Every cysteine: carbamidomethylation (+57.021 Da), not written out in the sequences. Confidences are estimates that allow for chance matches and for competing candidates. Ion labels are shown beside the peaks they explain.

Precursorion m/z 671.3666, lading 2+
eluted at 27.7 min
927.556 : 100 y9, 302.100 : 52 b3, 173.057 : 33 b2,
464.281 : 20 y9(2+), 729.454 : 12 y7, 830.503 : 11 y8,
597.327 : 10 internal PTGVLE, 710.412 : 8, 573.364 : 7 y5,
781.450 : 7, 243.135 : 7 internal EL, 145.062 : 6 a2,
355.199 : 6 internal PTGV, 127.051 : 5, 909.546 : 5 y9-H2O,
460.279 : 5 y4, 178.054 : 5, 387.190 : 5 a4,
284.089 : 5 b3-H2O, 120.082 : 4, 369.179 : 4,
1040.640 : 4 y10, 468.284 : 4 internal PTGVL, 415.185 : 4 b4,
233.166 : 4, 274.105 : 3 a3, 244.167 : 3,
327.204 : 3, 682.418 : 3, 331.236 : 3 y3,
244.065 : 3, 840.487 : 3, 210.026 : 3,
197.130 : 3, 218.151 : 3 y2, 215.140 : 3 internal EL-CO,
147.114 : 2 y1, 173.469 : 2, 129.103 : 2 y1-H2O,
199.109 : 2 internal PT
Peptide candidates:
* GDELPTGVLELAK (99%)
Share of listed intensity explained: 83%

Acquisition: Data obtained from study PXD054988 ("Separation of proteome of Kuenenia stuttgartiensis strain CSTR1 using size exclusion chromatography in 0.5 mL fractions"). Source species: Candidatus Kuenenia stuttgartensis. Recorded for this sample: run type: fraction series; strain: CSTR1; material: cell extract; extract: size exclusion fraction F3 (0.5 mL); fraction: F3. The protease used was trypsin. Instrument: Orbitrap Fusion; fragmentation: HCD.